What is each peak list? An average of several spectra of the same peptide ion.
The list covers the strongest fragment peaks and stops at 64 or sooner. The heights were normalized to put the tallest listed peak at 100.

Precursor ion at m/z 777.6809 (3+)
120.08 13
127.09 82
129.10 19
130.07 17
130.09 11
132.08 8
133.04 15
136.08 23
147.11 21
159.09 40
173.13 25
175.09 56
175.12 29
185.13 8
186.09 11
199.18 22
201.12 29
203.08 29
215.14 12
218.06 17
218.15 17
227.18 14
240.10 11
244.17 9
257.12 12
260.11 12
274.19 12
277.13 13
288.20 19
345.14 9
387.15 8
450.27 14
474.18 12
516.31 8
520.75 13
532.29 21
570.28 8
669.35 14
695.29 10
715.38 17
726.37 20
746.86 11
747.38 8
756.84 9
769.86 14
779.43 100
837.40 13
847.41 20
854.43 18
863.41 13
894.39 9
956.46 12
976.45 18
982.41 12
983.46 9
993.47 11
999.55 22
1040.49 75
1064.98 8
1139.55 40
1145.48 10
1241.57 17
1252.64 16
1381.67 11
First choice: AMGC(+57.02)WSEQELVGEQGHWQAK (prob. 99%)
Matched intensity: 50%; Protein match: UDP-N-acetylmuramate--L-alanyl-gamma-D-glutamyl-meso-2,6-diaminoheptandioate ligase (mpl, P37773); Protein's organism: Escherichia coli; Residues the ladder does not order: A1-M2, S6-Q8, W17-Q18
Matched peaks:
- y9, 1040.49
- a2, 175.09
- y10, 1139.55
- immonium W, 159.09
- y2-NH3, 201.12
- b2, 203.08
- y1, 147.11
- y4, 532.29
- y6, 726.37
- y1-H2O, 129.10
- y7, 854.43
- y2, 218.15
- internal GC(+57.02), 218.06
- y11, 1252.64
- immonium C(cam), 133.04
- y5, 669.35
- y7-NH3, 837.40
- y15 2+, 863.41
- y9 2+, 520.75
- y16 2+, 956.46
- internal SEQE, 474.18
- b3, 260.11
- y13-NH3 2+, 746.86
- internal QG, 186.09
- y12, 1381.67
- y1-NH3, 130.09
- y8, 983.46
- internal SEQ, 345.14
- y13-NH3 2+ isotope, 747.38
- y18 2+, 1064.98
- y10 2+, 570.28
- internal EQE, 387.15

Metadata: Species sampled: Escherichia coli. Fragmented using HCD.